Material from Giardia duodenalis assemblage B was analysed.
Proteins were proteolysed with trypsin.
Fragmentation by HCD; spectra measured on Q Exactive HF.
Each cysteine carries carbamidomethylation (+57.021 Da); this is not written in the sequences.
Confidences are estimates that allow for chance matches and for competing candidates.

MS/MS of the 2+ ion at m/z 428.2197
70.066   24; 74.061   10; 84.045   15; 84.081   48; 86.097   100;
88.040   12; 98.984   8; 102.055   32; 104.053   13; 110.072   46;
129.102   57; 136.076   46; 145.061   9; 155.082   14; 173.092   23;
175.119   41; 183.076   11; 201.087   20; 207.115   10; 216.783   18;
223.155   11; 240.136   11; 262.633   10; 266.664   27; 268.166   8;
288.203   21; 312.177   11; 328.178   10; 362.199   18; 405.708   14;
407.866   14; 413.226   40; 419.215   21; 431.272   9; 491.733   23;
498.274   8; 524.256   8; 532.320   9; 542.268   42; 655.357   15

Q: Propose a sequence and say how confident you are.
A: EAIETHR, very strong, 99%

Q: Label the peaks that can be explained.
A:
| m/z | ion |
|---|---|
| 175.119 | y1 |
| 312.177 | y2 |
| 413.226 | y3 |
| 542.268 | y4 |
| 655.357 | y5 |
| 328.178 | y5²⁺ |
| 201.087 | b2 |
| 524.256 | y4-H2O |
| 262.633 | y4-H2O²⁺ |
| 183.076 | b2-H2O |
| 102.055 | a1 |
| 173.092 | a2 |
| 419.215 | prec-H2O²⁺ |
| 74.061 | T immonium |
| 84.045 | E-H2O immonium |
| 86.097 | L/I immonium |
| 110.072 | H immonium |